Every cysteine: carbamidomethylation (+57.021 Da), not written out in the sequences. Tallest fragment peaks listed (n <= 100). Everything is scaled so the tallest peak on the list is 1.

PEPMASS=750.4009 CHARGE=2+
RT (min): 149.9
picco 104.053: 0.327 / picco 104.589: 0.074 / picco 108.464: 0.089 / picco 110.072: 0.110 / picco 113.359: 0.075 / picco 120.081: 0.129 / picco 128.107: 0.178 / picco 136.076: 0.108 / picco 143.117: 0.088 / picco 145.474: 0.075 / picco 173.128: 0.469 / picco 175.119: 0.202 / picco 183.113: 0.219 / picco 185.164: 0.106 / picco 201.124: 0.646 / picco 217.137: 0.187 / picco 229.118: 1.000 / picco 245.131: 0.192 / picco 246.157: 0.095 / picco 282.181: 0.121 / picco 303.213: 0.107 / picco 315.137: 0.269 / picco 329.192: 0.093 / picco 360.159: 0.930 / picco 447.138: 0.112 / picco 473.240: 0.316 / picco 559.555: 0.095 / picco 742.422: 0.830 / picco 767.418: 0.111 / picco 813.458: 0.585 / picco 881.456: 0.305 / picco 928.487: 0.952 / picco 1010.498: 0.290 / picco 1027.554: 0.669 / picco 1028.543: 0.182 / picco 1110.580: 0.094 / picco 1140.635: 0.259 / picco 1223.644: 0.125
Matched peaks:
* 104.053 = imm M
* 175.119 = y(1)
* 201.124 = a(2)
* 217.137 = int. LM-CO
* 229.118 = b(2)
* 245.131 = int. LM
* 246.157 = y(2)
* 360.159 = b(3)
* 473.240 = b(4)
* 742.422 = y(8)
* 813.458 = y(9)
* 928.487 = y(10)
* 1027.554 = y(11)
* 1140.635 = y(12)
Peptide: DLMLVDAPVSGGVAR
Certainty: 0.99
PTMs: none; Formula: C64H110N18O21S; Theoretical neutral mass: 1498.7814 Da; Protein: L-threonate dehydrogenase (LOC112275917, A0A2K1IJ05); Position in protein: 438-452; Organism: Physcomitrium patens; Order not shown by the fragments: D1-L2, P8-V13

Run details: Source organism: Physcomitrium patens. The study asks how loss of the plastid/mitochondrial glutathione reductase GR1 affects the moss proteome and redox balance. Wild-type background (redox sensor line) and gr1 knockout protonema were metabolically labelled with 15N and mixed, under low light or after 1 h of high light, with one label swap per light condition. Experimental condition: material: protonema; treatment: high light; time: 1 h; mixed genotypes: wild type background (plastid roGFP2 sensor line) and gr1 knockout. Cleaved with trypsin. Acquisition: HCD on Q Exactive.